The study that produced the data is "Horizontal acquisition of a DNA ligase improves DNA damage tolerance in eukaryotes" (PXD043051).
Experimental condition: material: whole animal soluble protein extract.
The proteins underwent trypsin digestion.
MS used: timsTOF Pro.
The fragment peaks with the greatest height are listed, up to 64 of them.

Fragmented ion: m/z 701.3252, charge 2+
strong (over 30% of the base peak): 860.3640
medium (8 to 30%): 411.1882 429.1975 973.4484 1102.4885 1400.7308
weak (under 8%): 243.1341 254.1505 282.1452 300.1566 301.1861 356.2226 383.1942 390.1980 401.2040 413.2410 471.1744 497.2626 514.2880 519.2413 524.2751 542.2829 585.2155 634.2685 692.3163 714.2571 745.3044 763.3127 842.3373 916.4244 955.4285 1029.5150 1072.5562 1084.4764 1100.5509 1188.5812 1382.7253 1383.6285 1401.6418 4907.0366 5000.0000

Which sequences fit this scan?
EGLELPEDENEK
Probability: 99%

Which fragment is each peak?
243.1341: int. LE; 282.1452: b3-H2O; 300.1566: b3; 390.1980: y3; 401.2040: a4; 411.1882: b4-H2O; 413.2410: int. GLEL; 429.1975: b4; 471.1744: int. PEDE; 514.2880: a5; 519.2413: y4; 524.2751: b5-H2O; 542.2829: b5; 585.2155: int. PEDEN; 634.2685: y5; 692.3163: p-H2O(2+); 714.2571: int. PEDENE; 745.3044: y6-H2O; 763.3127: y6; 860.3640: y7; 955.4285: y8-H2O; 973.4484: y8; 1084.4764: y9-H2O; 1102.4885: y9; 1401.6418: p

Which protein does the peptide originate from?
Hsp82 (B3G402), residues 541 to 552; number of other genes with the same peptide: 3.

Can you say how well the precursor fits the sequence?
Calculated m/z: 701.3226; error: +3.7 ppm.

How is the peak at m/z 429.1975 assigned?
m/z 429.1975 is labelled b4, which refers to the first 4 residues (EGLE), charge 1+.

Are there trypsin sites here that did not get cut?
Missed cleavages: none.